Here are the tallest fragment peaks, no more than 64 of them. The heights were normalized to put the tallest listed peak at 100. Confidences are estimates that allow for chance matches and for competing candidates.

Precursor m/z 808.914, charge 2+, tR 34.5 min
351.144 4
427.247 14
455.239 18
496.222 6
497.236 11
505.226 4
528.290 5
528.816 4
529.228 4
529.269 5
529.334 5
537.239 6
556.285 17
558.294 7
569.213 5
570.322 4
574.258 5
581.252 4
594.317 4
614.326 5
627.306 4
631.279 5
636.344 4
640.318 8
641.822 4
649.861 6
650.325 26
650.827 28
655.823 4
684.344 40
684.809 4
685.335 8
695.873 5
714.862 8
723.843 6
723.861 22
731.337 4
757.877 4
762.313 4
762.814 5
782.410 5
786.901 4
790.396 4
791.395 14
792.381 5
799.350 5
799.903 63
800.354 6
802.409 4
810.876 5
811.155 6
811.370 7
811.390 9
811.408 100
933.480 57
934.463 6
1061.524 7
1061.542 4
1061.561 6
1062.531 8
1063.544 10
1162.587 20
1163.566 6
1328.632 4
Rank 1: GLFHTQPYNTSVPR (good, 90%)
Mods: none
Formula: C73H109N21O21
Bond coverage: 5 of 13
Protein match: 50S ribosomal protein L3 (NEF87_002719, A0ABY6HSF2)
Neutral mass: 1615.813 Da
Order not shown by the fragments: G1-L2, P7-R14
Fragment ions:
427.247 a4
455.239 b4
528.290 a5
556.285 b5
650.325 y11²⁺
650.827 y11²⁺ iso1
684.344 b6
714.862 y12-H2O²⁺
723.861 y12²⁺
799.903 precursor-H2O²⁺
933.480 y8
1061.542 y9
1162.587 y10
1328.632 b12-NH3

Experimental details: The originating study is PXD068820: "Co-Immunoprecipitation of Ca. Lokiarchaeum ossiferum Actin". The biological material was derived from Candidatus Lokiarchaeum ossiferum. Sample details: material: formaldehyde-crosslinked cell lysate; treatment: anti-Lokiactin antibody pull-down; extract: immunoprecipitation, on-bead digest. Digestion of the proteins employed trypsin. The experiment used timsTOF HT as its mass spectrometer.